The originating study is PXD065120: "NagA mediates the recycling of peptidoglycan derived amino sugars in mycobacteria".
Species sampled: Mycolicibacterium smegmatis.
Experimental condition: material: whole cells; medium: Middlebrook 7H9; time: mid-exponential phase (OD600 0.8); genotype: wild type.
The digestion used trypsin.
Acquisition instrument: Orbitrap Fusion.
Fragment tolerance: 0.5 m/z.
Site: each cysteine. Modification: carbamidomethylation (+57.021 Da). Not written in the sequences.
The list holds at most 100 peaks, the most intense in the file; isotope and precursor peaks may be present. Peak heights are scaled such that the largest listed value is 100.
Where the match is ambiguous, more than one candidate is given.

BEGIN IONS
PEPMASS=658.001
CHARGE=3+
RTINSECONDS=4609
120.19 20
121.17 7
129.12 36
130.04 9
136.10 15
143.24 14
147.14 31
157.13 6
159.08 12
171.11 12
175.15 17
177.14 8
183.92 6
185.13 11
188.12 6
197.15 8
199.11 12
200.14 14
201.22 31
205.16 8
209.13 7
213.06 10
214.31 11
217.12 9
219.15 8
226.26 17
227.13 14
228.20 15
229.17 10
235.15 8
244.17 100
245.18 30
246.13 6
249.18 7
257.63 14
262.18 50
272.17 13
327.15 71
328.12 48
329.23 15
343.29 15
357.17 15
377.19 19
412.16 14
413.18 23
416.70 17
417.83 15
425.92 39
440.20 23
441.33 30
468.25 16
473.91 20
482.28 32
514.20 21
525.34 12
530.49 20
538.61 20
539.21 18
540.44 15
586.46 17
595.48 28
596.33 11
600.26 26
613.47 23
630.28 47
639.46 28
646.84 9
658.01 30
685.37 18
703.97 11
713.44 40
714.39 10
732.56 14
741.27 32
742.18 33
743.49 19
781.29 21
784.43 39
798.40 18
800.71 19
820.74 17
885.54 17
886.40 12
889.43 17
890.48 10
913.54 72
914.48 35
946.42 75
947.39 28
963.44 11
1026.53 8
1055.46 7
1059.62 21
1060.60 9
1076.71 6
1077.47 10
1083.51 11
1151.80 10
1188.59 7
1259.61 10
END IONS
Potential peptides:
1) DRLGSALAEIGFEVHDSR | 0.99
Modifications: none
Chemical formula: C84H134N26O29
Calculated mass: 1970.9810 Da
Matched intensity: 44%
Backbone bonds with an ion: 12 of 17
Source protein: PLP-dependent aminotransferases (MSMEG_5725, A0R470)
Location: 296-313
Species: Mycolicibacterium smegmatis
Neutral mass: 1970.981 Da
Order not shown by the fragments: D1-R2, L3-S5, A6-L7, E13-V14
Annotation: 244.17 a2, 946.42 y8, 913.54 b9, 262.18 y2, 630.28 y11++, 713.44 b7, 784.43 b8, 914.48 b9 isotope, 742.18 y6, 482.28 y13+++, 947.39 y8 isotope, 600.26 b6 or b17+++, 1059.62 y9, 514.20 y4, 120.19 immonium F, 473.91 y8++, 530.49 y9++, 377.19 y3, 798.40 b15++, 685.37 a7, 175.15 y1, 889.43 y7, 357.17 b7++ or a3, 257.63 y4++, 272.17 b2, 1083.51 b11, 1259.61 y11, 714.39 b7 isotope, 890.48 y7 isotope, 1060.60 y9 isotope, 1026.53 b10, 1188.59 y10, 157.13 y1-H2O